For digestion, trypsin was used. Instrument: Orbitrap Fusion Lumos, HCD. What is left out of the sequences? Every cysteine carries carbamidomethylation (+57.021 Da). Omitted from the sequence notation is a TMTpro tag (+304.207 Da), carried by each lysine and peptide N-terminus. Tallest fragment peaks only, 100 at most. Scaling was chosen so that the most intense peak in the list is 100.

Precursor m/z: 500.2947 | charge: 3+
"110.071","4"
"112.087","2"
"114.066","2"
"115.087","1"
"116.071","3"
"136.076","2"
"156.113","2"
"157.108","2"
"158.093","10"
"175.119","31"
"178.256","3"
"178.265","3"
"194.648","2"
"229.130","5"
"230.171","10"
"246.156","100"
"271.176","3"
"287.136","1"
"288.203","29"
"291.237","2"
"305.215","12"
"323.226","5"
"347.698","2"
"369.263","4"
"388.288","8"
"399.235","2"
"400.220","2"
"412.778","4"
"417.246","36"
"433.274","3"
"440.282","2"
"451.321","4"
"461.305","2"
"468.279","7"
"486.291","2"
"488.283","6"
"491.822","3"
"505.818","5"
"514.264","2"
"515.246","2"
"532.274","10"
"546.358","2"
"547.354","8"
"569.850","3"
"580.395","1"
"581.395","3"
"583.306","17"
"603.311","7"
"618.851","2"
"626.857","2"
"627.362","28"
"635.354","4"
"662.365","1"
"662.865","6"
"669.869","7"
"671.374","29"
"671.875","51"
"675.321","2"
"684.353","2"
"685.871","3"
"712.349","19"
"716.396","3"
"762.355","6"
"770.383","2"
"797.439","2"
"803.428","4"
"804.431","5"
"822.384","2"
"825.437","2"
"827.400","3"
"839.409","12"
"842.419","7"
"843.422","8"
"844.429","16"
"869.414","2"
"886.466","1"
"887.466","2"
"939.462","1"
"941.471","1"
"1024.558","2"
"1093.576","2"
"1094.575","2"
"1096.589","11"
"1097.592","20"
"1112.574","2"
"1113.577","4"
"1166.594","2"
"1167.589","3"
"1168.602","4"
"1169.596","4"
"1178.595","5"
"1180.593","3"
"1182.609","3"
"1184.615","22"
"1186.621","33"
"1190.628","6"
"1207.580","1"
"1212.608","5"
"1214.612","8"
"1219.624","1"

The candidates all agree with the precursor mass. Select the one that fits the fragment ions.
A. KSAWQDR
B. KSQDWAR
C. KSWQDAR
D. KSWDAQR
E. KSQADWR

Candidate C.

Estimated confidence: 98%
Peak assignments: y1 = 175.119, y2 = 246.156, y5 = 675.321, y6 = 762.355, b1 2+ = 369.263, b2 2+ = 412.778, b3 2+ = 505.818, b4 2+ = 569.850, b5 2+ = 627.362, y1-H2O = 157.108, y1-NH3 = 158.093, y2-NH3 = 229.130, b5-NH3 2+ = 618.851, Imm-R-NH3 = 112.087, tag ion = 305.215